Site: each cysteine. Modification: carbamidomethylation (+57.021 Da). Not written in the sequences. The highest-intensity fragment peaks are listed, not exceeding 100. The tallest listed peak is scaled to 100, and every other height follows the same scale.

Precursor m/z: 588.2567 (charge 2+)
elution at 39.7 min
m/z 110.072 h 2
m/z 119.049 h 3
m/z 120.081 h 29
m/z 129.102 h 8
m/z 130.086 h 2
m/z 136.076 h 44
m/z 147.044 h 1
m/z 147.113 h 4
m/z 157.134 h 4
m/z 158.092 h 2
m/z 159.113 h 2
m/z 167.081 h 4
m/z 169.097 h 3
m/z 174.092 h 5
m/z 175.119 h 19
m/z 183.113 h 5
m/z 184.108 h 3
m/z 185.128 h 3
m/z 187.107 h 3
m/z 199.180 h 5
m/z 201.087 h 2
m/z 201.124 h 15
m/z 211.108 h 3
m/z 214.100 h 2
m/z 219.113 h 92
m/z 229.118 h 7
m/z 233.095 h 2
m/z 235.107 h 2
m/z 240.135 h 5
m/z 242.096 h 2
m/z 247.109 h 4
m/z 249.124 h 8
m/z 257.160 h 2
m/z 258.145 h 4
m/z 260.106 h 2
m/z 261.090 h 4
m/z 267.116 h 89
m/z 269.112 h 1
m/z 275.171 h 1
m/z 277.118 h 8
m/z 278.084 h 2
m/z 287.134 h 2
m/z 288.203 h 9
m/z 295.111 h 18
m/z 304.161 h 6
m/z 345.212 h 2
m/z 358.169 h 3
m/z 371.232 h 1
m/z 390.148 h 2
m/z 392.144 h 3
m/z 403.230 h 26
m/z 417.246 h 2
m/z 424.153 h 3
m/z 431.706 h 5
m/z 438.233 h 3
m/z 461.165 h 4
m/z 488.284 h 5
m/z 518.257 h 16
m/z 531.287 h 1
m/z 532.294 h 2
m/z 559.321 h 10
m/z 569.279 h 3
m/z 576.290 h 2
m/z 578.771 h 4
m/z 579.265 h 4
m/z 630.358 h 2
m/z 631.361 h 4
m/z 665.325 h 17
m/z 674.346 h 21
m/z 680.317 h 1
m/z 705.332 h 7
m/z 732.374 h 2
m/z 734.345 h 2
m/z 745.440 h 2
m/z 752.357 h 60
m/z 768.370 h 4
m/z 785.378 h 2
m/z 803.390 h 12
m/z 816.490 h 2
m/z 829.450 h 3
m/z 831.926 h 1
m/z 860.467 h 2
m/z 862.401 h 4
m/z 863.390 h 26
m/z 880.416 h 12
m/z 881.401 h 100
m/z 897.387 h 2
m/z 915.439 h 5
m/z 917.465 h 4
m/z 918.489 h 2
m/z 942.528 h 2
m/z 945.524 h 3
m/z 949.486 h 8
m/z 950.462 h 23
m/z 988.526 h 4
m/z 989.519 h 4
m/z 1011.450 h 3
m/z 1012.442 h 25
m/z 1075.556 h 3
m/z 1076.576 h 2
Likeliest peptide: YMQ(deam)SFDVER (secure, 99%)
Modifications: deamidation on Q3 | Chemical formula: C51H74N12O18S | Error: +2.0 ppm | Intensity explained: 56% | Cleavages seen: 8 of 8 | Source protein: Peroxisomal acyl-coenzyme A oxidase 2 (ACOX2, Q99424) | Protein positions: 27-35 | Precursor neutral mass: 1174.499 Da
Identified fragments: immonium F at 120.081 | immonium Y at 136.076 | y1-NH3 at 158.092 | y1 at 175.119 | int(VE-CO) at 201.124 | int(VE-H2O) at 211.108 | int(VE) at 229.118 | int(MQ(deam)-CO) at 233.095 | int(SF) at 235.107 | int(MQ(deam)) at 261.090 | a2 at 267.116 | y2-NH3 at 287.134 | b2 at 295.111 | y2 at 304.161 | y3 at 403.230 | b3 at 424.153 | y4 at 518.257 | y5 at 665.325 | y6-H2O at 734.345 | y6 at 752.357 | y7-H2O at 863.390 | y7 at 881.401 | y8 at 1012.442

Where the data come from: The biological material was derived from Homo sapiens. The digesting enzyme was trypsin. The method of fragmentation was HCD.